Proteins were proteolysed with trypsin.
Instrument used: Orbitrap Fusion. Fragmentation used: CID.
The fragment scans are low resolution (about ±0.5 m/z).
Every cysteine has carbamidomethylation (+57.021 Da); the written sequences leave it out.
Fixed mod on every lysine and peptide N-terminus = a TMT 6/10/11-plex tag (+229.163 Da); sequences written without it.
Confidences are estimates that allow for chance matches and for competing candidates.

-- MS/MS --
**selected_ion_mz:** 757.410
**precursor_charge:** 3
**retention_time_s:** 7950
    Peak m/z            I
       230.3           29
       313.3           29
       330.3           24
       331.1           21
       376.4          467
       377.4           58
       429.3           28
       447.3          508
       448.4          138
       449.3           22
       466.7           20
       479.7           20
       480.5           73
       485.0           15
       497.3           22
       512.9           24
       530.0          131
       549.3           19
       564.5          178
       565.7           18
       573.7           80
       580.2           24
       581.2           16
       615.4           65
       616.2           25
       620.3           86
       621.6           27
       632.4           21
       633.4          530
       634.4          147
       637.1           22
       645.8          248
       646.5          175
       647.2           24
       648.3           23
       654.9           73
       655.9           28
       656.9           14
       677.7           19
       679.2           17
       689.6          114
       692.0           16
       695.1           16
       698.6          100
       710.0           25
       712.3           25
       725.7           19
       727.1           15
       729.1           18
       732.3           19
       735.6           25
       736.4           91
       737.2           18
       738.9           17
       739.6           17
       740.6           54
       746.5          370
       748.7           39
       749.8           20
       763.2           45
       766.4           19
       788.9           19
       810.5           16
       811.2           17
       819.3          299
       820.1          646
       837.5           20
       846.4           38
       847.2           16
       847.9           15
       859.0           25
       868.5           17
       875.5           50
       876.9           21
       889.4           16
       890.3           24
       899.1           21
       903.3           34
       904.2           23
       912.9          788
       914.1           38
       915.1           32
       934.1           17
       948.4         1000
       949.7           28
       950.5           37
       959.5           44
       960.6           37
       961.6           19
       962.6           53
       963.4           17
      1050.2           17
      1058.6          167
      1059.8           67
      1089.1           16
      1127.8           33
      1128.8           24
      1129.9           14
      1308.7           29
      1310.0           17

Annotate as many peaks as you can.
376.4: y1
447.3: y2
633.4: y3
746.5: y4
875.5: y5
962.6: y6
620.3: b4
846.4: b6
959.5: b7
1058.6: b8
530.0: b8^2
1308.7: b10
654.9: b10^2
698.6: b11^2
819.3: b13^2
912.9: b14^2
948.4: b15^2
615.4: y3-18
564.5: b9-18^2
645.8: b10-18^2
689.6: b11-18^2 or a5
616.2: y3-18 iso1
634.4: y3 iso1
847.2: b6 iso1
1059.8: b8 iso1

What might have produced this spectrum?
M[+15.9949]ATAPEIVSYSELWAK
Match confidence: 99%

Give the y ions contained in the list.
y1, y2, y3, y4, y5 and y6.

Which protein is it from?
Uncharacterized protein (PAPYR_10654, A0ABQ8U5H4), residues 841 to 856.